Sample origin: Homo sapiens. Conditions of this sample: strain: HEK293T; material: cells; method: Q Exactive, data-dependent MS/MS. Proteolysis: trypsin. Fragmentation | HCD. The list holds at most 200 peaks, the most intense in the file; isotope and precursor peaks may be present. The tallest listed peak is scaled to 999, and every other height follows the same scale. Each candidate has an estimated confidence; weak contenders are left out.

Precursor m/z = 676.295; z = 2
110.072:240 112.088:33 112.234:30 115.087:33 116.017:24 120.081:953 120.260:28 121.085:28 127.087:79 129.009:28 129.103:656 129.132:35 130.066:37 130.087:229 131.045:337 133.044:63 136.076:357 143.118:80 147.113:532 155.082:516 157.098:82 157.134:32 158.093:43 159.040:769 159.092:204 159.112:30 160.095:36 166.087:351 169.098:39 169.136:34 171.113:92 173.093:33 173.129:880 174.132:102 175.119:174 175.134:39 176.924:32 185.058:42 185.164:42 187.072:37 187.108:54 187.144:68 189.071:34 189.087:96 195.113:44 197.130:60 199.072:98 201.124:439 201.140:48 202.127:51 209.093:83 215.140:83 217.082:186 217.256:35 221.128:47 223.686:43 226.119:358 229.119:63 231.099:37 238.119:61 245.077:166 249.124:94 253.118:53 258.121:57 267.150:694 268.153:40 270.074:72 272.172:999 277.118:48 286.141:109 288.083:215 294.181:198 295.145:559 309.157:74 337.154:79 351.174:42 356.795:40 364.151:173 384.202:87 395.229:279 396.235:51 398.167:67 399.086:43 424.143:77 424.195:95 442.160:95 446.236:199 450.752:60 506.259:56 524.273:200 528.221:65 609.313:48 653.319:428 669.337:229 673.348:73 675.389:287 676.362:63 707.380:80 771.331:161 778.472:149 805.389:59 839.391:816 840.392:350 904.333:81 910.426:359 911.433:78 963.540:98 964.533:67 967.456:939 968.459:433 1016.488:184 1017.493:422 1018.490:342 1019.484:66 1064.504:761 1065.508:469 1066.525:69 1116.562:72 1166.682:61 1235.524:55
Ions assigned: 120.081 [F immonium]; 121.085 [F immonium 13C]; 129.103 [y1-H2O]; 130.087 [y1-NH3]; 131.045 [a1]; 147.113 [y1]; 159.040 [b1]; 159.092 [W immonium]; 160.095 [W immonium 13C]; 226.119 [internal PGA]; 270.074 [b2-H2O]; 288.083 [b2]; 294.181 [y2]; 395.229 [y3]; 396.235 [y3 13C]; 424.143 [b4-H2O]; 442.160 [b4]; 506.259 [y4-H2O]; 524.273 [y4]; 653.319 [y5]; 839.391 [y6]; 840.392 [y6 13C]; 910.426 [y7]; 911.433 [y7 13C]; 967.456 [y8]; 968.459 [y8 13C]; 1064.504 [y9]; 1065.508 [y9 13C]
ID: [Carbamyl]-DEPGAWEETFK
Chance of being right: 0.99
Modified residues: carbamylation on the N-terminus
Elemental formula: C60H82N14O22
Monoisotopic mass: 1350.5728 Da
Intensity explained: 46%
Bonds covered: 10 of 10
Protein: Neutral alpha-glucosidase AB (GANAB, Q14697)
Residues: 221-231
Order taken from the database: none